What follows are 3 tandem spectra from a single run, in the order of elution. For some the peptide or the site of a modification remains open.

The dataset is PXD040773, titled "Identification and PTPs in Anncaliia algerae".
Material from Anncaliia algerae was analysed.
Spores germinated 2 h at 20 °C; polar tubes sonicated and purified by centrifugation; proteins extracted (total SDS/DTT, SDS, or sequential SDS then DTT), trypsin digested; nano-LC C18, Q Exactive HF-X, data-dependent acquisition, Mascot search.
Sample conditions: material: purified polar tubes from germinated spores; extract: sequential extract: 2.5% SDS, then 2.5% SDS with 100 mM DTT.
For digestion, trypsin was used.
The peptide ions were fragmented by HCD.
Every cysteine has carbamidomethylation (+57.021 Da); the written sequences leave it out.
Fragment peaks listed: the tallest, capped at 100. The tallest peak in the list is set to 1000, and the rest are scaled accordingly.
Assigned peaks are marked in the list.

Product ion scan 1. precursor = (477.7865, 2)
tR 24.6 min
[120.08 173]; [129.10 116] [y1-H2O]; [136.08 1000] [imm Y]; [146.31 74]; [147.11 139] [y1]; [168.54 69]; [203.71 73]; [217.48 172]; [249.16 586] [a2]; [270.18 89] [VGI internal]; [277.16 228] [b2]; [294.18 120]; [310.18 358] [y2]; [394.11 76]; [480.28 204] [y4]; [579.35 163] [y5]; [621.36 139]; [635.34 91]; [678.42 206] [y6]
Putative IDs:
- YLVVGIYK (fairly confident, 90%)
Mods: none
Species: Anncaliia algerae
Measured neutral mass: 953.558 Da
Order not fixed by the main ion series: Y1-L2, G5-I6

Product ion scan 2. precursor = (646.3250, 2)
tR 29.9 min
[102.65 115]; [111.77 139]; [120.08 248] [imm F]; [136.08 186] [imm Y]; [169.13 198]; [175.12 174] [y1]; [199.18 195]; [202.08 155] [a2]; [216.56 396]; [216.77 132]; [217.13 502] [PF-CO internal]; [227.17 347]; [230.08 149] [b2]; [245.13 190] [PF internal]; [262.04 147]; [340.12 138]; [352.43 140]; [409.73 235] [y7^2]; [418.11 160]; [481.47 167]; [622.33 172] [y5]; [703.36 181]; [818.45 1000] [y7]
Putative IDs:
- NDPFPVLNGYR (leaning, 75%)
- none of these (doubtful, 25%)
Measured neutral mass: 1290.635 Da

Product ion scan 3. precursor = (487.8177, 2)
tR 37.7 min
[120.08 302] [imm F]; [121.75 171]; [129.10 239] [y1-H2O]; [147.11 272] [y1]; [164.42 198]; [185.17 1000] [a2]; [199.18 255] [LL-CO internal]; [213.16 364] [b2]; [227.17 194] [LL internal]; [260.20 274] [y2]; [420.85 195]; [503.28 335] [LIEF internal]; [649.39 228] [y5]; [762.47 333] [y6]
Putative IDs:
- VLLIEFLK (fairly confident, 85%)
- none of these (doubtful, 15%)
Mods: none
Species: Anncaliia algerae
Measured neutral mass: 973.621 Da
Order not fixed by the main ion series: V1-L2, I4-F6